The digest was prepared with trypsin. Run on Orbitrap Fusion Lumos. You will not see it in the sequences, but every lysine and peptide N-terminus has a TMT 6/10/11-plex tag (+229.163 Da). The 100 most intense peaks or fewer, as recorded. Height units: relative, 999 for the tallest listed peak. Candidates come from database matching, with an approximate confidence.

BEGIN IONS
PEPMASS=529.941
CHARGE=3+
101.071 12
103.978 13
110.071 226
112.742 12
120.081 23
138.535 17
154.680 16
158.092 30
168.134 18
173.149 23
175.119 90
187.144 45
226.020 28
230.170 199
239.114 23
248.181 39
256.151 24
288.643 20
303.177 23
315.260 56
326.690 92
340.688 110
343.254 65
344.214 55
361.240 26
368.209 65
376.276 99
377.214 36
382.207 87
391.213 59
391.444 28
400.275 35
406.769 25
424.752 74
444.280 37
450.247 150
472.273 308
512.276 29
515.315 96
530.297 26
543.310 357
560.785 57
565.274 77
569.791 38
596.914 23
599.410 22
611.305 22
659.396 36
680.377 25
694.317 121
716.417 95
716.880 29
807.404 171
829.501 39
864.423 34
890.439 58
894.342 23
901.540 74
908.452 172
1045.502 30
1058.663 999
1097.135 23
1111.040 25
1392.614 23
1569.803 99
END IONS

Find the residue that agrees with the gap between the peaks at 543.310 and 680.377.
The separation is 137.067, consistent with histidine (H) at residue mass 137.059.

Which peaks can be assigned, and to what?
y1 +R = 175.119, y2 +Q = 303.177, y3 +F = 450.247, y4 +D = 565.274, y5 +E = 694.317, y6 +L = 807.404, y7 +T = 908.452, y8 +H = 1045.502, b1 +N = 344.214, b2 +Q = 472.273, b3 +A = 543.310, b4 +H = 680.377, b4(2+) = 340.688, b5(2+) +T = 391.213, b7(2+) +LE = 512.276, b8(2+) +D = 569.791, y1-NH3 = 158.092, y7-H2O = 890.439, b5-H2O(2+) = 382.207, b8-H2O(2+) = 560.785, a2 = 444.280, a3 = 515.315, internal-HT = 239.114, imm Q = 101.071, imm H = 110.071, imm F = 120.081, cleaved tag = 230.170

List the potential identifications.
NQAHTLEDFQR (confidence 0.99)

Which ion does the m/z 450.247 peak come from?
m/z 450.247, ion y3, the last 3 residues (FQR), charge 1+.

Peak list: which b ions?
b1, b2, b3, b4, b5, b7 and b8.

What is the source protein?
3-hydroxyacyl-CoA dehydrogenase type-2 (HSD17B10, A0A8C0MXS2), residues 106 to 116.